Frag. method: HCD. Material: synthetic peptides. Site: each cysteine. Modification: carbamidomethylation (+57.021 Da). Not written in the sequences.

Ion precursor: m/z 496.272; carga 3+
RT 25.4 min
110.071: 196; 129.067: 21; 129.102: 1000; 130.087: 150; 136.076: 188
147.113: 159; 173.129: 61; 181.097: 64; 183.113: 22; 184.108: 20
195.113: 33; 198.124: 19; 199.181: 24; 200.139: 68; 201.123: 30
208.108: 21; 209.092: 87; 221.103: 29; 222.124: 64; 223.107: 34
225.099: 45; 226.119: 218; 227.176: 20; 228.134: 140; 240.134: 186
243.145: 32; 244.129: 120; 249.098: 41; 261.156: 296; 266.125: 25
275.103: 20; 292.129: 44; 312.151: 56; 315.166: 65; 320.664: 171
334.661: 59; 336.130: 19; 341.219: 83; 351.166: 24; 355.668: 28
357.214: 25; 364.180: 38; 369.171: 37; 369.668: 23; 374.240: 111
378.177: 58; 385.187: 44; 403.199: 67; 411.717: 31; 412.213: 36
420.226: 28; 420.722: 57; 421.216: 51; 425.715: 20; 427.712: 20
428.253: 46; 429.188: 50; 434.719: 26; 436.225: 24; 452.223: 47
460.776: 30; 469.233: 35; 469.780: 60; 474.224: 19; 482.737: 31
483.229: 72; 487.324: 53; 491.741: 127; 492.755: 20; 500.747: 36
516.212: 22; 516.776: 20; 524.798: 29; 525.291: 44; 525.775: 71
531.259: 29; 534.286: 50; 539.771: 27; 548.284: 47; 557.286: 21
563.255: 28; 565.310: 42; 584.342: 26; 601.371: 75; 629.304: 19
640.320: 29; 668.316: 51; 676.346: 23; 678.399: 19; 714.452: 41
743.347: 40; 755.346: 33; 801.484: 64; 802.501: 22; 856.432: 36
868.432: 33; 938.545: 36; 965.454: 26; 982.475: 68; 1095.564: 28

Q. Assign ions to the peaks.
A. y1-18 = 129.102, y2 = 261.156, imm. H = 110.071, imm. Y = 136.076, b2-18 = 240.134, y1 = 147.113, y1-17 = 130.087, internal LN = 228.134, b8-18^2+ = 491.741, y2-17 = 244.129, y3 = 374.240, internal LNL = 341.219, y5 = 601.371, b8-18 = 982.475, internal LN-28 = 200.139, b3-18 = 403.199, internal SLN = 315.166, y7 = 801.484, internal SL-28 = 173.129, y8^2+ = 469.780, b5-18^2+ = 334.661, b6-18^2+ = 378.177, y4 = 487.324, b5-18 = 668.316, internal YQH = 429.188, b9-18^2+ = 548.284, internal HSLN = 452.223, internal SLNL = 428.253, internal HS = 225.099, y9-17^2+ = 525.291, internal YQ = 292.129, y6 = 714.452, y8 = 938.545, b8^2+ = 500.747, b7-18 = 868.432, b6-18 = 755.346, y2-18 = 243.145, internal SL = 201.123, b4-18 = 531.259, y9-18^2+ = 524.798, internal KYQ = 420.226, b9-18 = 1095.564, b7-18^2+ = 434.719, y5-17 = 584.342, internal QH = 266.125, y3-17 = 357.214, internal LL-28 = 199.181, internal SL-18 = 183.113, b9^2+ = 557.286, internal LL = 227.176

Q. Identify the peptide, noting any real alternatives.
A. EKYQHSLNLLNK (prob. 0.99)

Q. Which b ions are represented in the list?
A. b8 and b9.

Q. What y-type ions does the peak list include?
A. y1, y2, y3, y4, y5, y6, y7 and y8.

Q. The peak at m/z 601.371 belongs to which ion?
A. The ion y5 accounts for m/z 601.371: the last 5 residues (NLLNK), charge 1+.